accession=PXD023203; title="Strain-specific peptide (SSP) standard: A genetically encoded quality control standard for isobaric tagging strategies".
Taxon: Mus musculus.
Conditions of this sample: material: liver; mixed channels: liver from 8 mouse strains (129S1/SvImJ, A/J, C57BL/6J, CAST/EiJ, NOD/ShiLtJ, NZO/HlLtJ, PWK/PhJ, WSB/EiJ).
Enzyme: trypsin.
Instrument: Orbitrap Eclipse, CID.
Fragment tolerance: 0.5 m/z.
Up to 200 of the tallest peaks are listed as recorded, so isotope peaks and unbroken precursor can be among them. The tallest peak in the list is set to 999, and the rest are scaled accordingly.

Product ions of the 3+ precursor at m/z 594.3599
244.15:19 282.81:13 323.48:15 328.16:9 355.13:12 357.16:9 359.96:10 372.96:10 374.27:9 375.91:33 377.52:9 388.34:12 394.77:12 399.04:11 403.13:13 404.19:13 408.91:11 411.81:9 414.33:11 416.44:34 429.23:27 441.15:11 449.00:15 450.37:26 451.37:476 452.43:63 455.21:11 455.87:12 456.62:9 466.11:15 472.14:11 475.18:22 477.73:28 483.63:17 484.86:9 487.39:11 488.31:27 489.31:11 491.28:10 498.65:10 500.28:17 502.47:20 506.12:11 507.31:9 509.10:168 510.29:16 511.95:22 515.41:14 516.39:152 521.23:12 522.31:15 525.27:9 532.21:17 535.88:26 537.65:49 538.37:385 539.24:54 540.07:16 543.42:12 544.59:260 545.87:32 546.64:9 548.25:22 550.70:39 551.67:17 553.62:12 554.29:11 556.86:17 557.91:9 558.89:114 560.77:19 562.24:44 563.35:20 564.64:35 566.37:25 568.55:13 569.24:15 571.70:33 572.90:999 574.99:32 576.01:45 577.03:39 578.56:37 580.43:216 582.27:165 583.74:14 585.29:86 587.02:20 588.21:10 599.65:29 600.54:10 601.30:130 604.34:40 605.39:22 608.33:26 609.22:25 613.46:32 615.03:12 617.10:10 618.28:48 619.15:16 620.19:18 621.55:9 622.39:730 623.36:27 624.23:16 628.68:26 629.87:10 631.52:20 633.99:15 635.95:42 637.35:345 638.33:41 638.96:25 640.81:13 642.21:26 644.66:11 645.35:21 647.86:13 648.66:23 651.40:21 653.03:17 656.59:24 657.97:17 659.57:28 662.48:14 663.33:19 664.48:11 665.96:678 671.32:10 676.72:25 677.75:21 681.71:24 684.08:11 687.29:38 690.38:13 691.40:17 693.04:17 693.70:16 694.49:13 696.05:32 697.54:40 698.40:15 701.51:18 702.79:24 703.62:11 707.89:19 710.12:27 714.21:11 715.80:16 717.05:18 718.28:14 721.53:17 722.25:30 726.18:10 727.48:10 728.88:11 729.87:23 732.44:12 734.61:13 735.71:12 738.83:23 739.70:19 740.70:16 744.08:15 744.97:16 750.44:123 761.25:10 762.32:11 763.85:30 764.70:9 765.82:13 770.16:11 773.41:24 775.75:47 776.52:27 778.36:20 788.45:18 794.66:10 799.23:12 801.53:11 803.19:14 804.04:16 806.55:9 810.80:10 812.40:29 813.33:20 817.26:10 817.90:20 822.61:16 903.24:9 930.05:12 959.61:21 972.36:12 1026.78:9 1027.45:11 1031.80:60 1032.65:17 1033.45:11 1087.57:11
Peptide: [TMTpro]-AIGLEDQIVSK[TMTpro] (99%)
Molecular formula: C67[13C]14H139N15[15N]4O24
Monoisotopic mass: 1780.0591 Da
Matched intensity: 47%
Bond coverage: 5 of 10
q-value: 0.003
Protein's organism: Mus musculus
Precursor neutral mass: 1780.058 Da
Order not fixed by the main ion series: A1-L4, E5-Q7
Explained peaks: y1 (451.37); b7^2 (516.39); y2 (538.37); y2 isotope (539.24); b8^2 (572.90); b9^2 (622.39); y3 (637.35); y3 isotope (638.33); b4 (659.57); b10^2 (665.96); y4 (750.44)